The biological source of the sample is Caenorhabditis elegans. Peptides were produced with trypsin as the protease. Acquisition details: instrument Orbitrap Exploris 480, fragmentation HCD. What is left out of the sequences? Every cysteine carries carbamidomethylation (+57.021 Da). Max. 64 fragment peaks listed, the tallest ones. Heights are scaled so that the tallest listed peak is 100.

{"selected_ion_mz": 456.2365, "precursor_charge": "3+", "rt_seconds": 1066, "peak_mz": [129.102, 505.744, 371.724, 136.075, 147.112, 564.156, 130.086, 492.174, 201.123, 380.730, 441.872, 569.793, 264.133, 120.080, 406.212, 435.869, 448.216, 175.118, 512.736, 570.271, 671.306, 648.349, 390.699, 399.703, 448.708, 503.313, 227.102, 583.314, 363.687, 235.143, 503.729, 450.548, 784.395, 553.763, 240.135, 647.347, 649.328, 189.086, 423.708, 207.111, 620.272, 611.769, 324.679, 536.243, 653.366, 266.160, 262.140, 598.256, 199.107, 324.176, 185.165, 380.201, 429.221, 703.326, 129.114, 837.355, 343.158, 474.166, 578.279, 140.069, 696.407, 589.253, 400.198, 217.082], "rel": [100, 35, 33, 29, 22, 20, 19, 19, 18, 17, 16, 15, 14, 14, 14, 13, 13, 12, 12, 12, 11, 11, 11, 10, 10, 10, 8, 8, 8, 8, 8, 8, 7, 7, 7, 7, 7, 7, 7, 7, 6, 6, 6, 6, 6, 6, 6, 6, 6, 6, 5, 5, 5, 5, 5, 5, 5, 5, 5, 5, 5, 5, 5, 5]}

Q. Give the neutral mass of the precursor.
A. That works out to 1365.688 Da: (m/z − 1.00728) × 3.

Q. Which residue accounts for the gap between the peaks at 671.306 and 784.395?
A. With a residue mass of 113.084, leucine or isoleucine (L/I) matches the gap of 113.089.

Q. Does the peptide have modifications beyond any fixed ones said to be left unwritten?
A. No modification to report.

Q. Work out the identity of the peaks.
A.
mz,ion
129.11,Imm-R
175.12,y1
201.12,a2
380.20,y9+++
448.22,y7-H2O++
448.71,y7-NH3++
505.74,y8++
569.79,y9++
570.27,y4
583.31,b5
671.31,y5
784.40,y6

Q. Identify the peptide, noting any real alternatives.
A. DLKPELTHEER [0.99]